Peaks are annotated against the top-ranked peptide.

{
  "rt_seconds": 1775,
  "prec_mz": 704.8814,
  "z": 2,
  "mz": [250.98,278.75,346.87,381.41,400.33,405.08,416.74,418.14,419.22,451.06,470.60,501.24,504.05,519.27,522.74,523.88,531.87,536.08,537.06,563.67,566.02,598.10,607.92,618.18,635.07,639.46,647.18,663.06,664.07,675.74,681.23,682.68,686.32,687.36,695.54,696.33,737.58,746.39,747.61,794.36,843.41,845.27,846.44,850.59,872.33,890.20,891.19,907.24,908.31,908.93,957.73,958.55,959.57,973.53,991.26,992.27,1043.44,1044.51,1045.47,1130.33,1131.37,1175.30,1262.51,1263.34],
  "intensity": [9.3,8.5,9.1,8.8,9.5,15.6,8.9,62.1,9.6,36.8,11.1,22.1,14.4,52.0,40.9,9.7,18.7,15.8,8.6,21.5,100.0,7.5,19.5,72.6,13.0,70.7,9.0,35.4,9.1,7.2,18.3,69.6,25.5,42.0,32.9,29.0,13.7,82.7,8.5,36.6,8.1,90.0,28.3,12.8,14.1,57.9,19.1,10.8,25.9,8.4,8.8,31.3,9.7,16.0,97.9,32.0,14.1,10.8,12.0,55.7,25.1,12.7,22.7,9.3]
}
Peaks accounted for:
250.98  a2
278.75  b2
418.14  y4
419.22  y4 13C
451.06  b4
519.27  y5
536.08  a5
566.02  y11^2+
618.18  y6
639.46  y12^2+
663.06  b6
664.07  b6 13C
695.54  p-18^2+
746.39  y7
845.27  y8
846.44  y8 13C
872.33  b8-18
890.20  b8
891.19  b8 13C
958.55  y9
959.57  y9 13C
991.26  b9
992.27  b9 13C
1130.33  y11
1131.37  y11 13C
1175.30  b11
1262.51  b12
1263.34  b12 13C
Candidate sequences: {"MFGDIVKVTPSSK": "99%"}
Theoretical neutral mass: 1407.7432 Da
Share of listed intensity explained: 64%
Bonds covered: 10 of 12
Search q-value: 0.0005
Source protein: Pyruvate carboxylase (C8U37_10548, A0A2T5IMW3)
Protein's organism: Trichococcus patagoniensis
Stretches of unproven order: G3-D4, P10-S11

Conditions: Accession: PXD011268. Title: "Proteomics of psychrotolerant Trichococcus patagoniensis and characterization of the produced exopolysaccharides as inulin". The analysed material came from Trichococcus patagoniensis. Conditions of this sample: strain: DSM 18806T; material: cells; treatment: growth at 30 °C; extract: French press lysate, in-gel tryptic digest; fraction: gel slice d. Protein digestion was performed with trypsin. Acquisition: CID on LTQ Orbitrap. The fragment scans are low resolution (about ±0.5 m/z).